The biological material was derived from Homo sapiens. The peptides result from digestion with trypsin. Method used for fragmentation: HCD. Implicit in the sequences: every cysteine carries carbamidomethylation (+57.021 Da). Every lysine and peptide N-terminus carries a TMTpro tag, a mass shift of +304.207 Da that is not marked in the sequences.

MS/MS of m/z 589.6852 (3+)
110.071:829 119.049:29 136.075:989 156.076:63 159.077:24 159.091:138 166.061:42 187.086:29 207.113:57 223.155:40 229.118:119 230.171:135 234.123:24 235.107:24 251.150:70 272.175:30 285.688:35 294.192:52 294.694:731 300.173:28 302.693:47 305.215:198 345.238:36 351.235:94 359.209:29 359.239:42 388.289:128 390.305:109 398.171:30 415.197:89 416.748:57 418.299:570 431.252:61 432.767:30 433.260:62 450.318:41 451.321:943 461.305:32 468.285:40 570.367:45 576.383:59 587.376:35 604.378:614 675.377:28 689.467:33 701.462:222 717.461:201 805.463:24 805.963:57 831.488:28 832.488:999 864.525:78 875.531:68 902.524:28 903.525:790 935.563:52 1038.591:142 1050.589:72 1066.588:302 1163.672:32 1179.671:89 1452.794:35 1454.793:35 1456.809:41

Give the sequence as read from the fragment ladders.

Converting the precursor at m/z 589.6852 (3+) to neutral mass gives 1766.034 Da.

The y ions, taken from the C-terminus, build up from water plus a proton (19.018):
y1 451.321: +432.303 = K(+304.21)
y3 701.462: +250.141 = tentatively H + L/I, order unknown
y4 864.525: +163.063 = Y
y5 935.563: +71.038 = A
y6 1050.589: +115.026 = D
y7 1163.672: +113.083 = L/I
From: last y ion; to: whole peptide (MH+); difference: 603.37 = tentatively L/I + W, after taking off the terminal +304.21, order unknown

Here is the b series, read from the N-terminus and starting from a proton (1.007):
b1 418.299: +417.292 = L/I with the terminal +304.21
b2 604.378: +186.079 = W
b3 717.461: +113.083 = L/I
b4 832.488: +115.027 = D
b5 903.525: +71.037 = A
b6 1066.588: +163.063 = Y
b7 1179.671: +113.083 = L/I
Between the last b ion and the whole peptide (MH+ - H2O): 569.36 = tentatively H + K(+304.21), order unknown

Joining the ladders at b 1179.671 and y 451.321: 137.06 = H

Peptide match LWLDAYLHK; calc. mass 1766.038 Da. These steps cannot tell L from I.

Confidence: 99%
Marked peaks: 110.071 = imm H | 136.075 = imm Y | 159.091 = imm W | 207.113 = int. AY-28 | 223.155 = int. LH-28 | 229.118 = int. LD | 235.107 = int. AY | 251.150 = int. LH | 272.175 = int. WL-28 | 294.694 = y_2^2 | 300.173 = int. WL | 305.215 = cleaved tag | 351.235 = y_3^2 | 390.305 = a_1 | 415.197 = int. WLD | 418.299 = b_1 | 432.767 = y_4^2 | 451.321 = y_1 | 468.285 = y_5^2 | 570.367 = y_2-18 | 576.383 = a_2 | 604.378 = b_2 | 675.377 = y_8^2 | 689.467 = a_3 | 701.462 = y_3 | 717.461 = b_3 | 832.488 = b_4 | 864.525 = y_4 | 875.531 = a_5 | 903.525 = b_5 | 935.563 = y_5 | 1038.591 = a_6 | 1050.589 = y_6 | 1066.588 = b_6 | 1163.672 = y_7 | 1179.671 = b_7